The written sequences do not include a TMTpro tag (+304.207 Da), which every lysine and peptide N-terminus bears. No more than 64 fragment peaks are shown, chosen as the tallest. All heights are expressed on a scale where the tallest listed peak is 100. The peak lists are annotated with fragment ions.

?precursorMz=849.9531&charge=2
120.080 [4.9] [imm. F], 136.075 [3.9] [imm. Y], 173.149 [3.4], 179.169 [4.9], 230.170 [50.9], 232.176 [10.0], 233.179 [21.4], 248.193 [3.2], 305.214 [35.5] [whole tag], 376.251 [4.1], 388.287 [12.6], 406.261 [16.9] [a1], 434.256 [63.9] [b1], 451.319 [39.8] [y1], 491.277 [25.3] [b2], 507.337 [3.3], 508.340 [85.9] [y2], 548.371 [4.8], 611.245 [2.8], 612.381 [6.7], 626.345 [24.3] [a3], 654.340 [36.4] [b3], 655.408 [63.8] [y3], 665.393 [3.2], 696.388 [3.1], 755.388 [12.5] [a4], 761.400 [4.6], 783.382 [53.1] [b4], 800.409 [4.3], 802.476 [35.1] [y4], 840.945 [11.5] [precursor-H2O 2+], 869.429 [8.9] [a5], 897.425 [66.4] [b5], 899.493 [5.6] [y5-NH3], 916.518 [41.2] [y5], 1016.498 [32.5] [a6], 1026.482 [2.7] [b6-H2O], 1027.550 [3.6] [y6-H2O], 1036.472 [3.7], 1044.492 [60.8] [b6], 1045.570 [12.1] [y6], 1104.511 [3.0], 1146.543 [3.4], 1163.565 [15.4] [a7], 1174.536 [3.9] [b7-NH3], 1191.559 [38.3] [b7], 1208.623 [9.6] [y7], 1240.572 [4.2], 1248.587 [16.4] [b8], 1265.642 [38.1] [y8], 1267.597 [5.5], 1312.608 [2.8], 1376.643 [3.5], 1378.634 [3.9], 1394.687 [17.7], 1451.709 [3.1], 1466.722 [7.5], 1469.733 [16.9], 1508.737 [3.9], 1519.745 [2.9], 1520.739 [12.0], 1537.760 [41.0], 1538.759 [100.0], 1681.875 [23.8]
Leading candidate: EGYENFFGK
Match confidence: confident
Formula: C67[13C]14H117N13[15N]4O22; Explained intensity: 68%; Cleavages seen: 8 of 8; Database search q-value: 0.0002; Neutral mass: 1697.892 Da; Residues whose order the peaks leave open: none

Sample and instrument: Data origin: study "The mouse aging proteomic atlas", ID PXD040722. Sample origin: Mus musculus. Sample conditions: strain: C57BL/6J; genotype: wild type; mixed in run: ages 6, 15, 24 and 30 months. Cleavage enzyme: trypsin. Acquisition was done on Orbitrap Fusion Lumos.